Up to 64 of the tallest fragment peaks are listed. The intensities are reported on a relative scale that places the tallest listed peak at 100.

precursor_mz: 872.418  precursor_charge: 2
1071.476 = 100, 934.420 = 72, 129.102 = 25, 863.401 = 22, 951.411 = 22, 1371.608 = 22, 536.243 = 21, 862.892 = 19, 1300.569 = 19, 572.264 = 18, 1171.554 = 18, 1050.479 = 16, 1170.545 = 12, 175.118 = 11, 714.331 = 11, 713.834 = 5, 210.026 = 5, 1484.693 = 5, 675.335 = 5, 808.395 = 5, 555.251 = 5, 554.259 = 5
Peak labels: 175.118 [y(1)+ +R], 951.411 [y(8)+], 1050.479 [y(9)+ +V], 1300.569 [y(11)+ +SY], 1371.608 [y(12)+ +A], 1484.693 [y(13)+ +I]
Ranking:
  KMIASYVGENAEFER | 90%
Mods: none | Formula: C76H118N20O25S | Calculated mass: 1742.8298 Da | Matched intensity: 22% | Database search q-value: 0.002 | Species: Pseudomonas putida | Order taken from the database: K1-M2, S5-Y6, G8-E14

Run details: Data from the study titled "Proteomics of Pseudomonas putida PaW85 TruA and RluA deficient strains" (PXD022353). Organism: Pseudomonas putida KT2440. Recorded for this sample: strain: PaW85 (KT2440 isogenic); material: whole cells; genotype: wild type; medium: M9 glucose + casamino acids; time: mid-log phase. Protein digestion was performed with trypsin. Acquisition instrument: LTQ Orbitrap XL.